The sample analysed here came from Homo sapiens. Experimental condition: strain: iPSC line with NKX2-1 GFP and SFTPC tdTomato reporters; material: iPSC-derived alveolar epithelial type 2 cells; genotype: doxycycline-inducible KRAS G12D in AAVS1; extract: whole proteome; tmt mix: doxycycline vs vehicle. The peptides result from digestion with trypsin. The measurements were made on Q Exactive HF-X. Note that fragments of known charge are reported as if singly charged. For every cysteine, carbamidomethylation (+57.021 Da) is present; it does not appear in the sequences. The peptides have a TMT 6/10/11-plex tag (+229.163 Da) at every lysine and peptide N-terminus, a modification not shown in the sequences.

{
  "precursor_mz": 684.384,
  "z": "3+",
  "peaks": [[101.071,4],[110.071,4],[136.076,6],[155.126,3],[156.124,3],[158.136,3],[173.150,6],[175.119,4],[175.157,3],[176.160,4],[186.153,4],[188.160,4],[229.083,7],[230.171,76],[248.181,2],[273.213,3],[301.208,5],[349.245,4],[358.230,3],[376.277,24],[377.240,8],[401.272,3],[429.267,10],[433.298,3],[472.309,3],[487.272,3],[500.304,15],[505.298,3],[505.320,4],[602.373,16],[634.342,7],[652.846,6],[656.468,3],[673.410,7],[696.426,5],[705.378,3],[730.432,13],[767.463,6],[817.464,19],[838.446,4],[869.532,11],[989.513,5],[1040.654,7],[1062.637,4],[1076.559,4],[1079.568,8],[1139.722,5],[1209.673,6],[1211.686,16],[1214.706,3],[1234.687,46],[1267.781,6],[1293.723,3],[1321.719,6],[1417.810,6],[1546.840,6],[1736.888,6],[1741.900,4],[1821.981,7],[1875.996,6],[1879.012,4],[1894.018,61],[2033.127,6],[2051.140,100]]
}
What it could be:
* FQEAKGDSPQEK | almost certain, 99%
Bonds covered: 9 of 11 | Source protein: Transcription factor A, mitochondrial (TFAM, Q00059) | Species: Homo sapiens | Neutral mass: 2050.130 Da | Order taken from the database: G6-D7, P9-Q10
Assigned peaks: {"101.071": "Q immonium", "230.171": "whole tag", "349.245": "a1", "376.277": "y1", "377.240": "b1", "505.298": "b2", "505.320": "y2", "634.342": "b3", "652.846": "b8-NH3++", "705.378": "b4", "730.432": "y4", "817.464": "y5", "838.446": "b11++", "989.513": "y7", "1062.637": "b5", "1234.687": "b7", "1293.723": "a8", "1321.719": "b8", "1417.810": "y9", "1546.840": "b10", "2051.140": "parent"}